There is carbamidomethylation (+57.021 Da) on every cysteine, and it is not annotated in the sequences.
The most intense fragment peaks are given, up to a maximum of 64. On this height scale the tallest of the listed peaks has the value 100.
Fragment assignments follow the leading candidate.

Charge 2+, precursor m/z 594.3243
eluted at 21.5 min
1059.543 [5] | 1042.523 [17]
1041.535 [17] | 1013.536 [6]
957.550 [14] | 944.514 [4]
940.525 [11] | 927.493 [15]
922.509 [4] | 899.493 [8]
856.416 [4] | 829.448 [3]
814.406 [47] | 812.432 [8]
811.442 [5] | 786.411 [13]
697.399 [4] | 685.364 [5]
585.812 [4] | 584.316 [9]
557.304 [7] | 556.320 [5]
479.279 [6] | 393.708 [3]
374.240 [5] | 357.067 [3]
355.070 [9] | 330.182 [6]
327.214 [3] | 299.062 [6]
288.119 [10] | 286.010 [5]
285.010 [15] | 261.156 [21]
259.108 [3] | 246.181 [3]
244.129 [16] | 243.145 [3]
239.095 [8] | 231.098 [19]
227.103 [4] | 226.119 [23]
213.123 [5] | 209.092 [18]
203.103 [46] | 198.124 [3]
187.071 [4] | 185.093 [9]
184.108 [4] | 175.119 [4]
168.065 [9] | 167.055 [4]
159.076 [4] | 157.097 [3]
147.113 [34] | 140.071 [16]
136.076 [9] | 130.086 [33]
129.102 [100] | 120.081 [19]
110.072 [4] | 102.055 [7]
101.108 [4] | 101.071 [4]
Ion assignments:
147.113	y1
261.156	y2
374.240	y3
944.514	y8
1059.543	y9
244.129	b2
814.406	b7
927.493	b8
1041.535	b9
129.102	y1-H2O
130.086	y1-NH3
243.145	y2-H2O
1042.523	y9-NH3
226.119	b2-H2O
227.103	b2-NH3
101.108	a1
786.411	a7
899.493	a8
1013.536	a9
585.812	prec-NH3^2
101.071	immonium Q
102.055	immonium E
Suggested sequence: KDNKQEAINK
ID confidence: confident, 99%
Precursor mass error: +2.9 ppm | Share of listed intensity explained: 54% | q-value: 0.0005 | Source protein: Beta-defensin (A0A3Q2HBB8) | Stretches of unproven order: N3-A7

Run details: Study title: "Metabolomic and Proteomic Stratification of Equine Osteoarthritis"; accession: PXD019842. The sample comes from Equus caballus. Experimental condition: material: synovial fluid; extract: ProteoMiner depleted. The digestion used trypsin. Instrument | Q Exactive.